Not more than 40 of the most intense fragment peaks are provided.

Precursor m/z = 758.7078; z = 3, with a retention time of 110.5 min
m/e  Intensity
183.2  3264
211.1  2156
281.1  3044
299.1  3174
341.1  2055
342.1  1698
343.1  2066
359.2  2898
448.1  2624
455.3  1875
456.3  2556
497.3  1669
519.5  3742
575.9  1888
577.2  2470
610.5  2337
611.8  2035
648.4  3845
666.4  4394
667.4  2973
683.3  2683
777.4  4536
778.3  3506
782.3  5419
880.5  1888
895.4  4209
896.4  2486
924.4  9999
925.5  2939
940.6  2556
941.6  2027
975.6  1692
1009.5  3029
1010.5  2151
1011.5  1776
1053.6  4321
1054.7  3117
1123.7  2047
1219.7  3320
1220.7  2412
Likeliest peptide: HDMIGEVILDNLFEASDLSR
Chance of being right: 0.99
Modifications: none | Theoretical neutral mass: 2273.0998 Da | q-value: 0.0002 | Order not shown by the fragments: H1-I4, G5-E6, L9-D10, S16-R20
Interpreted peaks: 448.1 b8²⁺ | 497.3 b4 | 519.5 y9²⁺ | 577.2 y5 | 610.5 b11-H2O²⁺ | 648.4 y6 | 683.3 b6 | 777.4 y7 | 782.3 b7 | 880.5 y16-H2O²⁺ | 895.4 b8 | 896.4 b8 13C | 924.4 y8 | 925.5 y8 13C | 1123.7 b10

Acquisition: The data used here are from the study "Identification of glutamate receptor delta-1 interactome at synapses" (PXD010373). The sample was obtained from Mus musculus. Experimental condition: strain: Swiss; material: brain synaptic membrane fraction; time: postnatal day 15; extract: immunoprecipitation, on-bead tryptic digest. Digestion was done with trypsin. Instrument: Orbitrap Fusion Lumos; fragmentation: HCD. Fragment tolerance: 0.5 m/z.